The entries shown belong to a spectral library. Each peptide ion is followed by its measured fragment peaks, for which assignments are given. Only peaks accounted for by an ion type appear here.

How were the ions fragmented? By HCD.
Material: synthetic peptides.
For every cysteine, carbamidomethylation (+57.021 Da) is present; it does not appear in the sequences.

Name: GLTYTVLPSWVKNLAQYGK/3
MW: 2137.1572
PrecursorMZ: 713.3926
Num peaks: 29
129.102 6 y1-H2O+
136.076 6 imm Y
143.118 29 a2+
171.113 15 b2+
201.123 7 internal TV
204.134 6 y2+
237.123 22 internal TY-CO
254.149 13 b3-H2O+
265.118 10 internal TY
272.160 20 b3+
367.198 9 y3+
417.213 8 b4-H2O+
518.262 5 b5-H2O+
566.293 5 y5+
617.334 9 b6-H2O+
695.877 81 y12++
707.389 29 p-H2O+++
752.419 49 y13++
793.420 9 y7+
801.952 40 y14++
852.477 100 y15++
921.510 8 y8+
924.996 5 y16-H2O++
932.508 5 b9+
934.010 40 y16++
975.528 5 y17-H2O++
984.534 23 y17++
1020.587 6 y9+
1390.750 21 y12+
ID confidence: 0.99

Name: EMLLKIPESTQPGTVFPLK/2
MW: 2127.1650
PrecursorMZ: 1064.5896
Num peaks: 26
129.102 7 y1-H2O+
242.186 9 y2-H2O+
261.091 7 b2+
356.162 3 b3-H2O+
357.250 8 y3+
374.174 20 b3+
459.264 4 a4+
469.244 3 b4-H2O+
487.255 12 b4+
504.320 3 y4+
543.239 3 internal PESTQ
615.358 9 b5+
700.442 2 a6+
700.875 2 y13++
710.429 11 b6-H2O+
728.437 42 b6+
821.467 4 y15++
858.505 13 y8+
934.535 3 y17++
1055.567 13 p-H2O++
1174.651 2 y11+
1382.728 4 y13-H2O+
1400.740 100 y13+
1513.836 20 y14+
1641.918 5 y15+
1771.927 4 b16+
ID confidence: 0.99

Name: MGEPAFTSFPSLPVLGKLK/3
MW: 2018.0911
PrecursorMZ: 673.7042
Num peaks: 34
120.081 37 imm F
129.102 9 y1-H2O+
161.074 6 a2+
167.081 7 internal PS-H2O
169.097 14 internal PA
169.133 8 internal PV-CO
185.091 7 internal PS
187.071 7 internal GE
189.069 35 b2+
197.128 8 internal PV
316.165 15 internal PAF
318.111 24 b3+
377.762 30 y7++
417.212 13 internal PAFT
445.313 16 y4+
495.330 9 internal PVLGK
504.246 8 internal PAFTS
526.348 20 y10++
558.397 24 y5+
608.414 9 internal PVLGKL
651.312 11 internal PAFTSF
657.464 9 y6+
754.517 100 y7+
803.332 7 b8-H2O+
821.349 7 b8+
851.501 19 y16++
852.001 23 y16++ isotope
867.600 7 y8+
954.633 12 y9+
968.418 7 b9+
1051.686 80 y10+
1198.754 10 y11+
1285.787 10 y12+
1386.834 9 y13+
ID confidence: 0.99